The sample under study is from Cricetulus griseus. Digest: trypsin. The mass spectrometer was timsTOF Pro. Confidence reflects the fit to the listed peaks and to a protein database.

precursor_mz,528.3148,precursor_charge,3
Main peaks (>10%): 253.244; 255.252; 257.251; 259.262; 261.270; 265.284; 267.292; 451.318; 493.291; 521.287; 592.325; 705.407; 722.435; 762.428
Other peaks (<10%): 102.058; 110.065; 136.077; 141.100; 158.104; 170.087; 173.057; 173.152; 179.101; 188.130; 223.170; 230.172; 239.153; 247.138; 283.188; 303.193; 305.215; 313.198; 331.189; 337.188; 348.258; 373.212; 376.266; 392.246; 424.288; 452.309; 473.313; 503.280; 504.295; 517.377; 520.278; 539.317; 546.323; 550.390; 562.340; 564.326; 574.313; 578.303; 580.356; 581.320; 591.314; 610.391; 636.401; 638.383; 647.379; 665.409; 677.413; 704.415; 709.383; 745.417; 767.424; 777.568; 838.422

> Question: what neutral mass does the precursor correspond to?
With 1.00728 as the proton mass, (m/z − 1.00728) × 3 = 1581.923 Da.

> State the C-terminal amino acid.
Lysine, written K.

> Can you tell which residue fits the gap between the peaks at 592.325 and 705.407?
The difference is 113.082, which corresponds to leucine or isoleucine (L/I), residue mass 113.084.

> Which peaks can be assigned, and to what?
  451.318 y1
  550.390 y2
  665.409 y3
  722.435 y4
  392.246 b1
  521.287 b2
  592.325 b3
  705.407 b4
  762.428 b5
  503.280 b2-H2O
  574.313 b3-H2O
  493.291 a2
  564.326 a3
  677.413 a4
  305.215 tag ion

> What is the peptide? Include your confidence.
* [TMTpro]-SEALGVGDVK[TMTpro]: 99%

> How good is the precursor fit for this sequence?
The m/z calculates to 528.3147, so the error is +0.2 ppm.

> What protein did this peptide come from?
Testin (Tes, A0A9J7KEE1), residues 218 to 227.

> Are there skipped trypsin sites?
It has none.

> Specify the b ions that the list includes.
b1, b2, b3, b4 and b5.